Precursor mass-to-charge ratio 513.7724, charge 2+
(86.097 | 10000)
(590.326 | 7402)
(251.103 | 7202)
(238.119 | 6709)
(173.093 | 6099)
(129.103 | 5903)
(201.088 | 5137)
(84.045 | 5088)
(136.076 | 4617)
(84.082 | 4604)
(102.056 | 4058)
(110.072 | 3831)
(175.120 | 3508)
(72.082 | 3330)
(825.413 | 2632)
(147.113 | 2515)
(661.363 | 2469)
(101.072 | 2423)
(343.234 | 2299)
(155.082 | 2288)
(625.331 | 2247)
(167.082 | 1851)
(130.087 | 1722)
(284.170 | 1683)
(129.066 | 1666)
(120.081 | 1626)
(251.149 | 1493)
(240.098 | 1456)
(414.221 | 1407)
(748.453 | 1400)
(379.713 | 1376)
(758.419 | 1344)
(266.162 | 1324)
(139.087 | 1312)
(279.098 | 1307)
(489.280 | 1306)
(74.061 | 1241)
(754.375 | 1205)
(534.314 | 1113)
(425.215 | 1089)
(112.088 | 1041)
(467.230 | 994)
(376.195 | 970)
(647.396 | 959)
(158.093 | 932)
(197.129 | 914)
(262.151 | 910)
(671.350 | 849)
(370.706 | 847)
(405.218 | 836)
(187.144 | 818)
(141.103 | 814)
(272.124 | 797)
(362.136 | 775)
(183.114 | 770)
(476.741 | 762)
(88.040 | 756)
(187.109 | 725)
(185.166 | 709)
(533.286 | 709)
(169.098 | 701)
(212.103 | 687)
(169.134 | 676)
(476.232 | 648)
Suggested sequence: DYTIHLHK
How sure: very high, 99%
Modifications: none; Molecular formula: C47H71N13O13; Error: +0.8 ppm; Species: Toxoplasma gondii; Measured neutral mass: 1025.530 Da; Order taken from the database: D1-Y2, H5-L6
Peaks accounted for: immonium L/I = 86.10, a2 = 251.10, y1-H2O = 129.10, immonium Y = 136.08, immonium K-NH3 = 84.08, immonium H = 110.07, y1 = 147.11, y1-NH3 = 130.09, y2 = 284.17, y6 = 748.45, y2-H2O = 266.16, b2 = 279.10, immonium T = 74.06, y4 = 534.31, y5 = 647.40, b3-H2O = 362.14, a1 = 88.04

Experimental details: Derived from Toxoplasma gondii RH. Sample conditions: strain: RH TIR1; material: tachyzoites grown in human foreskin fibroblasts; genotype: VMP1 auxin-inducible degron, HA-tagged; treatment: no auxin (IAA); time: 48 h post-infection; extract: anti-HA immunoprecipitate. Enzymatic digestion was performed using trypsin. MS instrument: Q Exactive HF | fragmentation: HCD.